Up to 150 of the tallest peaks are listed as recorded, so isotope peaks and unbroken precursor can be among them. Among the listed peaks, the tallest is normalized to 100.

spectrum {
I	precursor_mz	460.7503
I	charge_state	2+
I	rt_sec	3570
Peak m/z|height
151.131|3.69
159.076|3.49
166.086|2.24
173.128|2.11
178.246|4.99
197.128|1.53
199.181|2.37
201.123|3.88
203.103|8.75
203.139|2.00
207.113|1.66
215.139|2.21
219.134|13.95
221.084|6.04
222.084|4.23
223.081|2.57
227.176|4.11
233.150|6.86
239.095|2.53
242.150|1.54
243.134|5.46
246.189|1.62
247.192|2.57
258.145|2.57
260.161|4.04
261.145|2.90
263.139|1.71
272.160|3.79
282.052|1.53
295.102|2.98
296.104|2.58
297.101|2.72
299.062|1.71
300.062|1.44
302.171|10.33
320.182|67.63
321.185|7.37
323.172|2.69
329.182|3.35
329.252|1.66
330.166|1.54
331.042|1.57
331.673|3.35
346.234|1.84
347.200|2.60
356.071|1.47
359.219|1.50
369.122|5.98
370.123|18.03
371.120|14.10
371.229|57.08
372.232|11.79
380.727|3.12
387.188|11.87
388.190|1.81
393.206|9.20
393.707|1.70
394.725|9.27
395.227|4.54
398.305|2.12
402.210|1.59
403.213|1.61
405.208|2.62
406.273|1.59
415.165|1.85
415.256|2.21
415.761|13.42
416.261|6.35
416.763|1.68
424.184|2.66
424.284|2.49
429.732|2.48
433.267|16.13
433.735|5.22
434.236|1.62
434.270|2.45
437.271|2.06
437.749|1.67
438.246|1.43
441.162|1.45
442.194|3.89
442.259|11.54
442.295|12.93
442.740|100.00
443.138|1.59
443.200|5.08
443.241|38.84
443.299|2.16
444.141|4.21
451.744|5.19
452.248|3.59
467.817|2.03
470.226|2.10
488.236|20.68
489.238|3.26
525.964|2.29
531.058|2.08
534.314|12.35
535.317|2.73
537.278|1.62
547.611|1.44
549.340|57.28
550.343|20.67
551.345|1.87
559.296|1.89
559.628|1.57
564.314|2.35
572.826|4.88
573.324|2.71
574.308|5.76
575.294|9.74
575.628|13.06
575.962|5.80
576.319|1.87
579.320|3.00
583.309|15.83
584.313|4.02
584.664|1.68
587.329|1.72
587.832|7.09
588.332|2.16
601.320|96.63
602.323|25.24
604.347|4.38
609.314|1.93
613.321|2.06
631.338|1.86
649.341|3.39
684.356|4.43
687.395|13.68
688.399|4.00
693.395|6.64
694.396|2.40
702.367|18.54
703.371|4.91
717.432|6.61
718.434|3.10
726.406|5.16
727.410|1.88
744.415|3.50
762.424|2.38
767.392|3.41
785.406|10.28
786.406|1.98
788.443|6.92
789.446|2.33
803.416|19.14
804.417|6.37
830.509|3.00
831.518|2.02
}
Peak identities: 219.134 is y2 +TV | 320.182 is y3 +T | 433.267 is y4 +I | 534.314 is y5 +T | 649.341 is y6 +D | 762.424 is y7 +L | 159.076 is b2 +SA | 272.160 is b3 +L | 387.188 is b4 +D | 488.236 is b5 +T | 601.320 is b6 +I | 702.367 is b7 +T | 803.416 is b8 +T | 201.123 is y2-H2O | 302.171 is y3-H2O | 415.256 is y4-H2O | 744.415 is y7-H2O | 470.226 is b5-H2O | 583.309 is b6-H2O | 684.356 is b7-H2O | 785.406 is b8-H2O | 573.324 is a6 | 451.744 is prec-H2O^2 | 330.166 is internal LDT | 321.185 is y3 M+1 | 388.190 is b4 M+1 | 434.270 is y4 M+1 | 452.248 is prec-H2O^2 M+1 | 489.238 is b5 M+1 | 535.317 is y5 M+1 | 584.313 is b6-H2O M+1 | 602.323 is b6 M+1 | 703.371 is b7 M+1 | 786.406 is b8-H2O M+1 | 804.417 is b8 M+1
Top candidate: SALDTITTV [99%]
Theoretical neutral mass: 919.4862 Da; Precursor mass error: -0.2 ppm; Bond coverage: 7 of 8; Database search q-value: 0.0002; Taxon: Homo sapiens; Measured neutral mass: 919.486 Da
Probably co-isolated: LLPPQPALA/2 at m/z 460.28, with 203.139 is y2 | 227.176 is b2 | 371.229 is y4 | 549.340 is b5 | 693.395 is y7 | 717.432 is b7 | 830.509 is b8

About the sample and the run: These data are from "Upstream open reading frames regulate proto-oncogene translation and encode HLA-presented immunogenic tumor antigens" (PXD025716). Taxon: Homo sapiens. Sample conditions: material: CD34-enriched hematopoietic progenitor cells from mobilized blood; clinical group: benign (no hematological malignancy); extract: HLA class I peptides (W6/32 immunoaffinity); method: nano-LC-MS/MS, Orbitrap Fusion Lumos, CID, positive. A protease was not used on the sample before the peptides were measured. The experiment used CID for fragmentation.